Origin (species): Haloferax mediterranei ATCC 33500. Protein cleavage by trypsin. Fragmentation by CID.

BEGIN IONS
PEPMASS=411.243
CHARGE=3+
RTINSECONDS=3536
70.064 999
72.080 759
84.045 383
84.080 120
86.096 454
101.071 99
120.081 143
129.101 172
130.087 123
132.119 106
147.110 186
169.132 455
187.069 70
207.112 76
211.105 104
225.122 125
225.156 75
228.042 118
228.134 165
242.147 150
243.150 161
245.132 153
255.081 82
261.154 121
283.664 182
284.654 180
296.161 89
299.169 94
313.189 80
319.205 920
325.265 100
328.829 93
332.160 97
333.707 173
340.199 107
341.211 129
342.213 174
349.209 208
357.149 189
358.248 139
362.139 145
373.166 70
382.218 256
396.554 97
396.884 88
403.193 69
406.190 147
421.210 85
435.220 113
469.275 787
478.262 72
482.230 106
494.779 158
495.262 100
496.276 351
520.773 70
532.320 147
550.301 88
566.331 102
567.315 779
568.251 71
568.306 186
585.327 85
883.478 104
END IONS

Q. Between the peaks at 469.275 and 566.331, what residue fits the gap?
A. That is a gap of 97.056, so it matches proline (P) (residue mass 97.053).

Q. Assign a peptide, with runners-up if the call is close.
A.
1. VQLQPVAFTTK	probable

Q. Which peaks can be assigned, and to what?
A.
- 349.21: y3
- 496.28: y4
- 567.32: y5
- 382.22: y7++
- 228.13: b2
- 469.28: b4
- 566.33: b5
- 129.10: y1-H2O
- 130.09: y1-NH3
- 478.26: y4-H2O
- 211.11: b2-NH3
- 421.21: int(AFTT)
- 70.06: P immonium
- 72.08: V immonium
- 84.05: Q-NH3 immonium
- 84.08: K-NH3 immonium
- 86.10: L/I immonium
- 101.07: Q immonium
- 120.08: F immonium

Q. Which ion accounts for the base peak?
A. The ion P immonium gives the peak at m/z 70.064; it corresponds to the immonium ion of proline.

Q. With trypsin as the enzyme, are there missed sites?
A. No missed sites.

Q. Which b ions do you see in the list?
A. b2, b4 and b5.

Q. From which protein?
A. Small ribosomal subunit protein eS1 (rps3AR, I3R3R3), residues 114 to 124.